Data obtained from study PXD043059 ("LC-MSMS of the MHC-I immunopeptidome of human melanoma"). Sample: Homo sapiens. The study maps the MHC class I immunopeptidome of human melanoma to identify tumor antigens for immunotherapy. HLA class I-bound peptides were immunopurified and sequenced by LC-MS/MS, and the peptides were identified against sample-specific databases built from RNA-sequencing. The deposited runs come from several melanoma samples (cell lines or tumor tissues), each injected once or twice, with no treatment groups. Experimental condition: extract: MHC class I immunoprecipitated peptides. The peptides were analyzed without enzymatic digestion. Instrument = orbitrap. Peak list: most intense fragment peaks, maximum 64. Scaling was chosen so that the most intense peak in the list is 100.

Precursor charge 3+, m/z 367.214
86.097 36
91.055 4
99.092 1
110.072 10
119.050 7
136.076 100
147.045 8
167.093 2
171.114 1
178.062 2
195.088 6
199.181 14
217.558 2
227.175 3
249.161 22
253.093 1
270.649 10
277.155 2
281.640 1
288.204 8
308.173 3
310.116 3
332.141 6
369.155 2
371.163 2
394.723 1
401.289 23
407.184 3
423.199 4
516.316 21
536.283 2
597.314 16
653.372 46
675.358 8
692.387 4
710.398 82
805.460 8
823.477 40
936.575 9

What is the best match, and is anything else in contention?
YLLGHDIRI (very high, 99%)

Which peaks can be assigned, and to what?
imm. Y (136.076) | y6 (710.398) | y5 (653.372) | y7 (823.477) | imm. L/I (86.097) | y3 (401.289) | a2 (249.161) | y4 (516.316) | int LL-CO (199.181) | imm. H (110.072) | y8 (936.575) | y7-H2O (805.460) | y2 (288.204) | int GH (195.088) | y6-H2O (692.387) | int LGHD (423.199) | int LGH (308.173) | int LL (227.175) | int GHD (310.116) | int GH-CO (167.093) | b2 (277.155) | int HD (253.093) | int LG (171.114)

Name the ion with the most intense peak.
At m/z 136.076 the ion is imm. Y, which denotes the immonium ion of tyrosine.

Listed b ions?
b2.

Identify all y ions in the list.
y2, y3, y4, y5, y6, y7 and y8.